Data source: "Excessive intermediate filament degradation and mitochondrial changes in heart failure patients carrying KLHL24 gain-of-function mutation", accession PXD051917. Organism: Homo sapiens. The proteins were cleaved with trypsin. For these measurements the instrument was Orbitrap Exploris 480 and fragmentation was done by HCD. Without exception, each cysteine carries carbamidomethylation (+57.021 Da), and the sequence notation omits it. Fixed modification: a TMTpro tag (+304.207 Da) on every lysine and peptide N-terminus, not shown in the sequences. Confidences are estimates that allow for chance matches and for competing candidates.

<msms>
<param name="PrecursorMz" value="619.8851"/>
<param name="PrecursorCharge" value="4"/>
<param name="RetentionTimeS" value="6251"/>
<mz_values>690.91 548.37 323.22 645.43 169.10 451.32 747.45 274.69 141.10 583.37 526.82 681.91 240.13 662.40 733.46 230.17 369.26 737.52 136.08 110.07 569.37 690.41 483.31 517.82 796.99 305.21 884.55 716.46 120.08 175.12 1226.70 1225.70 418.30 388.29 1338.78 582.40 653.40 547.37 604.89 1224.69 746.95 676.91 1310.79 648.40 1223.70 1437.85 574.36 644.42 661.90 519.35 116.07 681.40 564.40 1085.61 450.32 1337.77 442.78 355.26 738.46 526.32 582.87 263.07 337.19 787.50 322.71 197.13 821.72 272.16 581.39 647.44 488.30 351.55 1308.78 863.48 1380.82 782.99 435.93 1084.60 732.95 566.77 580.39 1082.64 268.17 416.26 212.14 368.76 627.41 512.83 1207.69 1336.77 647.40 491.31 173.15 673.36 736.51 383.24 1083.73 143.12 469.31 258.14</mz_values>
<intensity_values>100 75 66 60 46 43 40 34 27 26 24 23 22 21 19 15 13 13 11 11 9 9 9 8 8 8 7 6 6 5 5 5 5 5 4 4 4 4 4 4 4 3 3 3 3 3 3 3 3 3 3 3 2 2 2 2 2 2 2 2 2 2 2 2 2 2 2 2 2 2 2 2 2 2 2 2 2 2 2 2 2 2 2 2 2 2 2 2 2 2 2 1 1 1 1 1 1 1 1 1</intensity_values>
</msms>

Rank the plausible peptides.
- KPMSLASGLVPAAPPK - almost certain, 99%

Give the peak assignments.
int. PA-CO = 141.10 | int. PA = 169.10 | int. VP = 197.13 | int. PAA = 240.13 | int. SGL = 258.14 | int. VPA = 268.17 | y(2) 2+ = 274.69 | cleaved tag = 305.21 | y(3) 2+ = 323.22 | int. PAAP = 337.19 | b(1) 2+ = 369.26 | y(6) 2+ = 442.78 | y(1) = 451.32 | b(3) 2+ = 483.31 | b(4)-H2O 2+ = 517.82 | b(4) 2+ = 526.82 | y(2) = 548.37 | b(5)-H2O 2+ = 574.36 | b(5) 2+ = 583.37 | y(3)-H2O = 627.41 | y(3) = 645.43 | y(11)-H2O 2+ = 647.40 | b(7)-H2O 2+ = 653.40 | b(7) 2+ = 662.40 | b(8)-H2O 2+ = 681.91 | b(8) 2+ = 690.91 | y(4) = 716.46 | b(1) = 737.52 | b(9) 2+ = 747.45 | y(5) = 787.50 | b(10) 2+ = 796.99 | y(6) = 884.55 | b(8) = 1380.82

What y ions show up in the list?
y1, y2, y3, y4, y5 and y6.

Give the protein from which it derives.
Microtubule-associated protein 4 (MAP4, P27816), residues 739 to 754.

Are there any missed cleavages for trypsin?
No.